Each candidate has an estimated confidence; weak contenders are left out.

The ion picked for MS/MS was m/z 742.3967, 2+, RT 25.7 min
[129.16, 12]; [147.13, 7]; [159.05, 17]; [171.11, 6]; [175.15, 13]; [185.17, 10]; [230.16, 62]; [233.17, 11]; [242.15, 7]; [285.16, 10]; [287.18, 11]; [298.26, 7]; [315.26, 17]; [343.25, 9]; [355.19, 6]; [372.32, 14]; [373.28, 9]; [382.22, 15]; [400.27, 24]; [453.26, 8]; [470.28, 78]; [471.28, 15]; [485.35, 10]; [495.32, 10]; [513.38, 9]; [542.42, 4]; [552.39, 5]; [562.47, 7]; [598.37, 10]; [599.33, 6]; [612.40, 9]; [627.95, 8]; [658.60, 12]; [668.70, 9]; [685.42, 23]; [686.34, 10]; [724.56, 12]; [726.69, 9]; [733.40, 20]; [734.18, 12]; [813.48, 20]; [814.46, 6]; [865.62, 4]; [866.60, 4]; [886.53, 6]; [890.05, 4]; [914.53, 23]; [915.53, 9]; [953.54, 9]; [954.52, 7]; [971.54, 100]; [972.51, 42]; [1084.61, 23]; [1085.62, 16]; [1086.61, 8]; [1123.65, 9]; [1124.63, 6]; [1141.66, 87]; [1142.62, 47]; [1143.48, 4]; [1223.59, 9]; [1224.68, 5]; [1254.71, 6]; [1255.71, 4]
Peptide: TGAIGLGTQSQPPTR 0.99
Mods: none; Molecular formula: C62H106N20O22; Precursor error: -0.1 ppm; Matched intensity: 80%; Cleavages seen: 12 of 14; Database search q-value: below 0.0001; Protein: GAS2-like protein 3 (Gas2l3, Q3UWW6); Residues: 517-531; Order taken from the database: T1-G2, P13-T14
Peaks accounted for: 175.15: y1; 373.28: y3; 470.28: y4; 598.37: y5; 685.42: y6; 813.48: y7; 914.53: y8; 971.54: y9; 1084.61: y10; 1141.66: y11; 1254.71: y12; 627.95: y12^2+; 159.05: b2; 230.16: b3; 343.25: b4; 400.27: b5; 513.38: b6; 886.53: b10; 355.19: y3-H2O; 453.26: y4-NH3; 953.54: y9-H2O; 1123.65: y11-H2O; 562.47: y11-H2O^2+; 382.22: b5-H2O; 495.32: b6-H2O; 552.39: b7-H2O; 315.26: a4; 372.32: a5; 485.35: a6; 542.42: a7; 733.40: precursor-H2O^2+; 471.28: y4 iso1; 686.34: y6 iso1; 814.46: y7 iso1; 915.53: y8 iso1; 972.51: y9 iso1; 1085.62: y10 iso1; 1142.62: y11 iso1; 1255.71: y12 iso1

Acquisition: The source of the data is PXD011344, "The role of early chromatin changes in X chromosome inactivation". In terms of species, the sample is from Mus musculus. The enzyme used for digestion was trypsin. MS2 spectra: HCD, acquired on Orbitrap Fusion. Fragment tolerance: 0.5 m/z.